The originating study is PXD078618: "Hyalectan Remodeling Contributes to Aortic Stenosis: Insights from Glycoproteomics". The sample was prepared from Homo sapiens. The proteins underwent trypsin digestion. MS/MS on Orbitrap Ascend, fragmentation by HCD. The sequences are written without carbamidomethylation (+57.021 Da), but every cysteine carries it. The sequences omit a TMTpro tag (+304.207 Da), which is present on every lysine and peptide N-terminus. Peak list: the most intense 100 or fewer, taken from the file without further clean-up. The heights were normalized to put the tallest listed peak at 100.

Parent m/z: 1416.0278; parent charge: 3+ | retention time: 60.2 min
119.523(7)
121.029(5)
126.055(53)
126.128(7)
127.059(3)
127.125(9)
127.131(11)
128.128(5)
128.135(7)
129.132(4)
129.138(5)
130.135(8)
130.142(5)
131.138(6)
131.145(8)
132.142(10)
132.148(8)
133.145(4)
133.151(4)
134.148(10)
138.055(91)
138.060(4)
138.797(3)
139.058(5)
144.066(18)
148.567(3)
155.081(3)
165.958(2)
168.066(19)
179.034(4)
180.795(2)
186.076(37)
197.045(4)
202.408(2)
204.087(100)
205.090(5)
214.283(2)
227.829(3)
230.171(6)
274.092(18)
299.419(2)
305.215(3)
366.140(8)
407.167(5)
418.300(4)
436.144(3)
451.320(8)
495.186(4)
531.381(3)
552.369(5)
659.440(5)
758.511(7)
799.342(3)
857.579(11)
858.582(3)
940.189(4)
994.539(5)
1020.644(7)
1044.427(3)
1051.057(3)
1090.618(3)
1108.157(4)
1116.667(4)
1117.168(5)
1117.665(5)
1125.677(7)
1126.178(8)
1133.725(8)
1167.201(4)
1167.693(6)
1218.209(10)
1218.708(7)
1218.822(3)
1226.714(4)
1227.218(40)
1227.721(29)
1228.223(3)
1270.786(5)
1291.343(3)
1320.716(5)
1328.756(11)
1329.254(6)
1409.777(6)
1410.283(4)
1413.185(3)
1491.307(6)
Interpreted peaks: 126.128 -> reporter ion, 127.125 -> reporter ion, 127.131 -> reporter ion, 128.128 -> reporter ion, 128.135 -> reporter ion, 129.132 -> reporter ion, 129.138 -> reporter ion, 130.135 -> reporter ion, 130.142 -> reporter ion, 131.138 -> reporter ion, 131.145 -> reporter ion, 132.142 -> reporter ion, 132.148 -> reporter ion, 133.145 -> reporter ion, 133.151 -> reporter ion, 134.148 -> reporter ion, 138.055 -> ox HexNAc fragment, 139.058 -> ox HexNAc fragment isotope, 144.066 -> ox HexNAc fragment, 168.066 -> ox HexNAc-2H2O, 186.076 -> ox HexNAc-H2O, 204.087 -> ox HexNAc, 205.090 -> ox HexNAc isotope, 274.092 -> ox NeuAc-H2O, 305.215 -> whole tag, 366.140 -> ox HexHexNAc, 418.300 -> b1, 451.320 -> y1, 531.381 -> b2, 552.369 -> y2, 659.440 -> b3, 758.511 -> b4, 857.579 -> b5, 858.582 -> b5 isotope, 940.189 -> Y3+++, 1020.644 -> b6, 1125.677 -> Y0++, 1126.178 -> Y0++ isotope, 1133.725 -> b7, 1227.218 -> Y1++, 1227.721 -> Y1++ isotope, 1228.223 -> Y1++ 2nd isotope, 1270.786 -> b8, 1328.756 -> Y2++, 1329.254 -> Y2++ isotope, 1409.777 -> Y3++, 1410.283 -> Y3++ isotope
Hits:
#1 LLQVVYLHSNNITK with an N-glycan of about 1996 Da, composition not settled: 90%